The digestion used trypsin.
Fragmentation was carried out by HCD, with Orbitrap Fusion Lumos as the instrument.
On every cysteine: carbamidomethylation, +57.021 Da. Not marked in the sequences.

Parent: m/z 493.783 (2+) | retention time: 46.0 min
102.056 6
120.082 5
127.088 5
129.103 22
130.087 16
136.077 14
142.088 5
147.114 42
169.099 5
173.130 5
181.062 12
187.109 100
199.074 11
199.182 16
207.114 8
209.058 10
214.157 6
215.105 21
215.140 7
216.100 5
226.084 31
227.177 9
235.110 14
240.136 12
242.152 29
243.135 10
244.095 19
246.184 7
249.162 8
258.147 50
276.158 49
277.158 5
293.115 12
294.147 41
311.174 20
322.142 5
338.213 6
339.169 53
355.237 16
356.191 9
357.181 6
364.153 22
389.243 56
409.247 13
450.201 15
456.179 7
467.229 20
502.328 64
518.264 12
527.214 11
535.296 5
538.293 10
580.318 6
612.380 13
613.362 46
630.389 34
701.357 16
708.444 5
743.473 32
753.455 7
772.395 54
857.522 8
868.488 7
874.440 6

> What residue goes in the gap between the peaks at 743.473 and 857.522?
The step is 114.049; asparagine (N) has residue mass 114.043 and matches it.

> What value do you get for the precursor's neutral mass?
Result 985.551 Da; calc: (m/z − 1.00728) × 2.

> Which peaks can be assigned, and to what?
y1 at 147.114, y2 at 276.158, y3 at 389.243, y4 at 502.328, y5 at 630.389, y6 at 743.473, y7 at 857.522, b2 at 244.095, b3 at 357.181, y1-H2O at 129.103, y1-NH3 at 130.087, y2-H2O at 258.147, y5-H2O at 612.380, y5-NH3 at 613.362, b2-H2O at 226.084, b3-H2O at 339.169, b4-H2O at 467.229, b5-H2O at 580.318, a1 at 102.056, a2 at 216.100, internal II-CO at 199.182, internal LQ-CO at 214.157, internal IE-CO at 215.140, internal II at 227.177, internal LQ at 242.152, internal IE at 243.135, internal LQI at 355.237

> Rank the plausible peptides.
1. ENLQIIEK, 99%

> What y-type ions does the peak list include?
y1, y2, y3, y4, y5, y6 and y7.

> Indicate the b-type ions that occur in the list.
b2 and b3.